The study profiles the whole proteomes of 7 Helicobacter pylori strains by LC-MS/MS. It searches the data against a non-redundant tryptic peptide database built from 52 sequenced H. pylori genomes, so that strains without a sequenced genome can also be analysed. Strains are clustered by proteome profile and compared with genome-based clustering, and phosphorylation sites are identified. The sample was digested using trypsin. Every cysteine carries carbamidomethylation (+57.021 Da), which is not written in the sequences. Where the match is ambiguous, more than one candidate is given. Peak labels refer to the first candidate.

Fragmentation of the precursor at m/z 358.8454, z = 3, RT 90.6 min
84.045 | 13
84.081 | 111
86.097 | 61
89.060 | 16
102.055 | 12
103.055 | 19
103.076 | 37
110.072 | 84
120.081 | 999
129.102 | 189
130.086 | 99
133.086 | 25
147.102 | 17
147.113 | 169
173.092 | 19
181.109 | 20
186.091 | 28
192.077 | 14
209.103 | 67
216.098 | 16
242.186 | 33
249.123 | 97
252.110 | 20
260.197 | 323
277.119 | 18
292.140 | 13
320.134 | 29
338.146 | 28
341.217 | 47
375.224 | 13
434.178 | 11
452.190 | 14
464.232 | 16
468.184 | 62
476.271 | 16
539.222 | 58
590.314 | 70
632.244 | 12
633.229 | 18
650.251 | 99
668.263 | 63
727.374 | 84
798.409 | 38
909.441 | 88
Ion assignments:
m/z 120.081: immonium F
m/z 260.197: y2
m/z 129.102: y1-H2O
m/z 147.113: y1
m/z 84.081: immonium K-NH3
m/z 130.086: y1-NH3
m/z 249.123: a2
m/z 909.441: y8-H2O
m/z 110.072: immonium H
m/z 727.374: y6
m/z 590.314: y5
m/z 209.103: internal-AH
m/z 468.184: internal-HNTD
m/z 86.097: immonium L/I
m/z 798.409: y7
m/z 242.186: y2-H2O
m/z 320.134: internal-EAH-H2O
m/z 338.146: internal-EAH
m/z 181.109: internal-AH-CO
m/z 252.110: internal-HN
m/z 277.119: b2
m/z 216.098: internal-NT
m/z 476.271: y4
m/z 464.232: y8^2
m/z 452.190: internal-EAHN
m/z 375.224: y3
m/z 84.045: immonium E-H2O
m/z 102.055: immonium E
Match: FEAHNTDLK, probability 99%
Chemical formula: C47H71N13O16 | Calculated monoisotopic mass: 1073.5142 Da | Share of listed intensity explained: 85% | Bond coverage: 8 of 8 | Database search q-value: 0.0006 | Neutral mass: 1073.514 Da